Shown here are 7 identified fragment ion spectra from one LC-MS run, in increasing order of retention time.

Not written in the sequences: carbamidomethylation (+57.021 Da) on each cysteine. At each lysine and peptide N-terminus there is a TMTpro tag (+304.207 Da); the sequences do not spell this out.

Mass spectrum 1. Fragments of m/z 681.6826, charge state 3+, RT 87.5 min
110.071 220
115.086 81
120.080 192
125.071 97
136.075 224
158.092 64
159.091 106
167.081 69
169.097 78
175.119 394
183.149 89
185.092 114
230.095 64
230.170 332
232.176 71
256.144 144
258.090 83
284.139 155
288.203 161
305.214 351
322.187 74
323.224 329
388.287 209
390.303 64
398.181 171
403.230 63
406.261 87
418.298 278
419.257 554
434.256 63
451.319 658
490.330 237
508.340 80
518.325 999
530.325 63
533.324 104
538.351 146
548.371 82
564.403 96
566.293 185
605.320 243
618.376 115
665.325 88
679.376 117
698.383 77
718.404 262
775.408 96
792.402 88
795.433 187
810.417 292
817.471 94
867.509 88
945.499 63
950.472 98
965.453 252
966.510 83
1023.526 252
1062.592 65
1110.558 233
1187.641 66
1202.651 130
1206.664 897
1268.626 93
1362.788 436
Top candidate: NVPCGTSGGVMIYIDR [99%]
Species: Mus musculus
Labelled peaks:
b2 518.325
b1 419.257
y1 175.119
whole tag 305.214
y6 810.417
y9 1023.526
a2 490.330
y10 1110.558
imm. Y 136.075
y4 566.293
y5 679.376
b4 775.408
y12 1268.626
y6-H2O 792.402
y8 966.510
y1-NH3 158.092
y3 403.230

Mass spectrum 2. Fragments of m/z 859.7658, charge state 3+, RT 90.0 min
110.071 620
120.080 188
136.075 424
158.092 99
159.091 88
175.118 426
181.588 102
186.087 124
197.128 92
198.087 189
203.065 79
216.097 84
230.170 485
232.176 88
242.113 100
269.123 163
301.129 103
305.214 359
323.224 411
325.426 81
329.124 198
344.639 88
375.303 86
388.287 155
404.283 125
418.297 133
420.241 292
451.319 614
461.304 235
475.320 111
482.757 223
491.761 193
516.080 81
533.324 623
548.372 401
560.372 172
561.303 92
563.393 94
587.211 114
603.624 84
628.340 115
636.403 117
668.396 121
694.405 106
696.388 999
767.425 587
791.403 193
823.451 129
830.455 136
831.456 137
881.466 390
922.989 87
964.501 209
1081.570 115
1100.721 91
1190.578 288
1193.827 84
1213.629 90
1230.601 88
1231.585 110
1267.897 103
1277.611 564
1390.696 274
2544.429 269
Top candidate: DLYANTVLSGGTTMYPDIADR [90%]
Species: Mus musculus
Labelled peaks:
b3 696.388
b2 533.324
b4 767.425
y1 175.118
imm. Y 136.075
b5 881.466
whole tag 305.214
b1 420.241
b6-H2O 964.501
internal-GGT-H2O 198.087
a3 668.396
y1-NH3 158.092
internal-GGT 216.097

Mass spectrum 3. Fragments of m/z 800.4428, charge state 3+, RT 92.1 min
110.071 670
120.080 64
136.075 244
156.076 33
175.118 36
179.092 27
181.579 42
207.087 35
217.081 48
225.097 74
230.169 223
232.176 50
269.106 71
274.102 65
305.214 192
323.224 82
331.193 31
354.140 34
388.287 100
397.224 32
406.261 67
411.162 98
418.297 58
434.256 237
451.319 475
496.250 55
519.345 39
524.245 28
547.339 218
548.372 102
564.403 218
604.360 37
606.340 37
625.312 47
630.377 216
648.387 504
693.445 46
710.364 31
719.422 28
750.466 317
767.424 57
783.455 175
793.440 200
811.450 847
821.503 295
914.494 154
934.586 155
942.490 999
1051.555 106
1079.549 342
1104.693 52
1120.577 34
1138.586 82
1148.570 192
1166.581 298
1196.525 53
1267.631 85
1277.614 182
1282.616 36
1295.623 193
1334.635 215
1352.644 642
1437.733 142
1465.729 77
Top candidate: EITYMHSEGILAGELK [99%]
Labelled peaks:
b5 942.490
b4 811.450
imm. H 110.071
b9 1352.644
b3 648.387
y1 451.319
b6 1079.549
y4 750.466
b7 1166.581
y5 821.503
imm. Y 136.075
b1 434.256
y2 564.403
b2 547.339
b3-H2O 630.377
b9-H2O 1334.635
b4-H2O 793.440
b8 1295.623
whole tag 305.214
b7-H2O 1148.570
b8-H2O 1277.614
a4 783.455
y6 934.586
a5 914.494
a10 1437.733
a6 1051.555
internal-HSEG 411.162
a8 1267.631
a7 1138.586
b10 1465.729
internal-HS 225.097
internal-MH 269.106
a1 406.261
internal-SEG 274.102
y8 1104.693
internal-SE 217.081
y3 693.445
a2 519.345
internal-HS-H2O 207.087
internal-HSE 354.140

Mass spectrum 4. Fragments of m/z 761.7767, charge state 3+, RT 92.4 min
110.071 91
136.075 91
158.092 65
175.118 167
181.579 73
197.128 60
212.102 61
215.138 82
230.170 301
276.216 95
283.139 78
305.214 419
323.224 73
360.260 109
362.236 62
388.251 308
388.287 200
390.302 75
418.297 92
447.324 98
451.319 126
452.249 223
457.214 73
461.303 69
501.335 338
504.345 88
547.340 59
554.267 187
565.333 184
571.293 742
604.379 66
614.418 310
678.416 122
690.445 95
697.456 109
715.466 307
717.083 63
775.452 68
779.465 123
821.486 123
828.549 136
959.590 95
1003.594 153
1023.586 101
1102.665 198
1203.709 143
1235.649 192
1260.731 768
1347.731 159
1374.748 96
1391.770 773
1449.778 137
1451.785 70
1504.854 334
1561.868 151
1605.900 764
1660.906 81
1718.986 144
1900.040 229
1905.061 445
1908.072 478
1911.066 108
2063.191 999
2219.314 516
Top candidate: M(ox)LITIMGTVKPNANR [99%]
Species: Mus musculus
Labelled peaks:
y10 1391.770
y9 1260.731
y12 1605.900
y5 571.293
whole tag 305.214
b2-CH4SO 501.335
y11 1504.854
b3-CH4SO 614.418
b4-CH4SO 715.466
b1 452.249
y7 1102.665
y5-NH3 554.267
b2 565.333
y1 175.118
y6 1003.594
y13 1718.986
y8 1203.709
b5-CH4SO 828.549
b4 779.465
b3 678.416
b6 1023.586
y10-NH3 1374.748
internal-GTVK 690.445
b6-CH4SO 959.590
internal-IT 215.138
internal-PNA 283.139
y4-NH3 457.214
y1-NH3 158.092
internal-PN 212.102
internal-IT-H2O 197.128

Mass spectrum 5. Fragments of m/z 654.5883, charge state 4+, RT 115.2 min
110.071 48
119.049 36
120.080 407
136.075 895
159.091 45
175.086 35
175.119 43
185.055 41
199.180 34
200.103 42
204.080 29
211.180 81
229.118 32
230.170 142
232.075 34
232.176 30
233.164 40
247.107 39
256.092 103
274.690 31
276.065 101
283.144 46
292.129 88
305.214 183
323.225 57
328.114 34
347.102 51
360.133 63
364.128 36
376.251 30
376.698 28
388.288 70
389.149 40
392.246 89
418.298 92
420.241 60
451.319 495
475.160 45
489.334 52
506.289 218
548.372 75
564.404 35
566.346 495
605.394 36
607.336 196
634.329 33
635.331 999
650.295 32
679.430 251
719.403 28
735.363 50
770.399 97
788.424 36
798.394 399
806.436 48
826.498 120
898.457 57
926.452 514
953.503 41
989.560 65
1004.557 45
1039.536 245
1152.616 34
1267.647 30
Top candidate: SNEYQLIDCAQYFLDK [99%]
Species: Mus musculus
Labelled peaks:
b3 635.331
imm. Y 136.075
b5 926.452
y2 566.346
y1 451.319
imm. F 120.080
b4 798.394
y3 679.430
b6 1039.536
b2 506.289
a3 607.336
whole tag 305.214
y4 826.498
internal-DC 276.065
a4 770.399
b1 392.246
internal-YQ 292.129
y5 989.560
internal-CAQ 360.133
a5 898.457
internal-DCA 347.102
internal-DCAQ 475.160
internal-AQ 200.103
internal-IDC 389.149
internal-CA 232.075
b7 1152.616
internal-ID 229.118
b8 1267.647
internal-CA-CO 204.080

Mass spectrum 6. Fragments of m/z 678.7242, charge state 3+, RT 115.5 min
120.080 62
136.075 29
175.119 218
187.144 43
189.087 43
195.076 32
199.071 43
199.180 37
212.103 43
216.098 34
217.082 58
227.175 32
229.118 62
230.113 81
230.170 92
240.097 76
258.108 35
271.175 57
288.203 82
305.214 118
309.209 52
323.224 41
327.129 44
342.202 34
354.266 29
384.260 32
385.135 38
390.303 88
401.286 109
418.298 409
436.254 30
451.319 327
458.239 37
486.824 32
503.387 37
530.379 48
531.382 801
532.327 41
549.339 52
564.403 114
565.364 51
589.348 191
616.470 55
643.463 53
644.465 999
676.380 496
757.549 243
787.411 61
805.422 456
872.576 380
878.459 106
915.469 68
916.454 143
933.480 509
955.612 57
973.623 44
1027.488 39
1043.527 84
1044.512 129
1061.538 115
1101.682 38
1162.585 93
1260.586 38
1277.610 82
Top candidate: LLLLDTQQESGMLLR [99%]
Species: Mus musculus
Labelled peaks:
b3 644.465
b2 531.382
y8 933.480
y6 676.380
y7 805.422
b1 418.298
b5 872.576
b4 757.549
y1 175.119
y5 589.348
y8-NH3 916.454
y9-NH3 1044.512
whole tag 305.214
y9 1061.538
y3 401.286
y10 1162.585
a1 390.303
y9-H2O 1043.527
y2 288.203
y11 1277.610
internal-TQ 230.113
internal-QE-H2O 240.097
y8-H2O 915.469
internal-LD 229.118
y7-H2O 787.411
internal-DT 217.082
y2-NH3 271.175
b6-H2O 955.612
a3 616.470
b6 973.623
internal-TQ-H2O 212.103
internal-DT-H2O 199.071
internal-DT-CO 189.087
y4 532.327
y11-NH3 1260.586
b7 1101.682
internal-LL-CO 199.180
a2 503.387
y8-H2O^2 458.239
internal-QE 258.108
internal-LLD 342.202
internal-LL 227.175
y3-NH3 384.260

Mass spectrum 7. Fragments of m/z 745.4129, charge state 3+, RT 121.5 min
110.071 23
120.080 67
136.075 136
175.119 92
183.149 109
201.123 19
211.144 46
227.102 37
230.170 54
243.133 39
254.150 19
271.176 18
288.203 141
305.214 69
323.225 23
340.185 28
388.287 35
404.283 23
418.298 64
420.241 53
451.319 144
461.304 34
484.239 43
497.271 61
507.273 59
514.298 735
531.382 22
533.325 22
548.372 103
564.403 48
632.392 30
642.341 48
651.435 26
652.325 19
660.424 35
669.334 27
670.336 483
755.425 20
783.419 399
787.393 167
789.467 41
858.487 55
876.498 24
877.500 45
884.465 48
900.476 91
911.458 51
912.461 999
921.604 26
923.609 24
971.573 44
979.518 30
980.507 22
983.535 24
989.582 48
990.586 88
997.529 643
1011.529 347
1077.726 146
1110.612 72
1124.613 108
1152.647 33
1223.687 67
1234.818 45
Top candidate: DSYIEVLLPLGTDPELR [99%]
Labelled peaks:
b5 912.461
y4 514.298
y9 997.529
b3 670.336
b4 783.419
b6 1011.529
y7 787.393
y2 288.203
imm. Y 136.075
internal-LP-CO 183.149
b7 1124.613
y1 175.119
y8 900.476
y10 1110.612
whole tag 305.214
y11 1223.687
y4-NH3 497.271
b2 507.273
b1 420.241
a5 884.465
a3 642.341
internal-LP 211.144
internal-PLGTD 484.239
internal-IE 243.133
internal-PE 227.102
y9-H2O 979.518
internal-PEL 340.185
a6 983.535
y9-NH3 980.507
a4 755.425
b3-H2O 652.325
y2-NH3 271.176
Apparently also in the isolation window: ILEESLYAYEILGVPKPK/4 at m/z 744.45, with y1 451.319, b2 531.382, y2 548.372, b3 660.424, b4 789.467, b5 876.498, b6 989.582, y4 1077.726, b7 1152.647

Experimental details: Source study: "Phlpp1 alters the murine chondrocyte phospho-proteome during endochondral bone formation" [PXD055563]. The sample was obtained from Mus musculus. Recorded for this sample: material: chondrocytes; extract: total protein (unenriched); fraction: 03. Protease used: trypsin. Instrument used: Orbitrap Fusion Lumos.